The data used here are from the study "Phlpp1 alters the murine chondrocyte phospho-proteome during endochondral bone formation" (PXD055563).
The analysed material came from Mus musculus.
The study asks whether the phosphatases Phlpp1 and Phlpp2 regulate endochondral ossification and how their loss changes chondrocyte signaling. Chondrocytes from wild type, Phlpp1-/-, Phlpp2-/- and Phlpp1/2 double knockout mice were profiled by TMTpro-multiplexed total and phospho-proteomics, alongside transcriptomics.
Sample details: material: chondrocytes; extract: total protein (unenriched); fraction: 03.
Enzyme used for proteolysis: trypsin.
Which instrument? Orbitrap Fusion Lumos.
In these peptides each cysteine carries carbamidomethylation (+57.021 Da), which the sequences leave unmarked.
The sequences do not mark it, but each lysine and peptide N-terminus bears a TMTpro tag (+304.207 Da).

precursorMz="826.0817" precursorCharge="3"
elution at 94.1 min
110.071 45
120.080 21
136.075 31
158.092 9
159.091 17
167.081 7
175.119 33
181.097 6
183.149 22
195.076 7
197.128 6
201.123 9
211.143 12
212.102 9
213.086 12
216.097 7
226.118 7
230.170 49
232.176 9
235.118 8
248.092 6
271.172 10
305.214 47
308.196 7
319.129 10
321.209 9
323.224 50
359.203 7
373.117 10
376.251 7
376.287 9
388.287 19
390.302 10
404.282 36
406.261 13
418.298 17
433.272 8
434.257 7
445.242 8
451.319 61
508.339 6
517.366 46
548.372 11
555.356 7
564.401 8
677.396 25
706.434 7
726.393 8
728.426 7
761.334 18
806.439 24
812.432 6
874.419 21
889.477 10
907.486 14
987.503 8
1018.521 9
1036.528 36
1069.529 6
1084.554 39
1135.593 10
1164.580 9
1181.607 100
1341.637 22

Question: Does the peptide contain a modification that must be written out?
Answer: Nope.

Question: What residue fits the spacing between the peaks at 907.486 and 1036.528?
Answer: A difference of 129.042 is observed; it matches glutamate (E), residue mass 129.043.

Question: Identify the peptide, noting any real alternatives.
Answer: VLCETEVCPPLLCQNPSR, 0.99

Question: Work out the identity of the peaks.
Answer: y1+ +R 175.119 | y3+ +PS 359.203 | y6+ +CQN 761.334 | y7+ +L 874.419 | y8+ +L 987.503 | y9+ +P 1084.554 | y10+ +P 1181.607 | y11+ +C 1341.637 | b1+ +V 404.282 | b2+ +L 517.366 | b3+ +C 677.396 | b4+ +E 806.439 | b5+ +T 907.486 | b6+ +E 1036.528 | b7+ +V 1135.593 | y1-NH3+ 158.092 | y10-NH3+ 1164.580 | b5-H2O+ 889.477 | b6-H2O+ 1018.521 | a1+ 376.287 | internal PL-CO 183.149 | internal PL 211.143 | internal NP 212.102 | internal PPL 308.196 | whole tag 305.214

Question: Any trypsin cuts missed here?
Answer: There are none.

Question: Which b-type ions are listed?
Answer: b1, b2, b3, b4, b5, b6 and b7.

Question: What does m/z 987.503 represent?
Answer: At m/z 987.503 the ion is y8+, which denotes the last 8 residues (LLCQNPSR), charge 1+.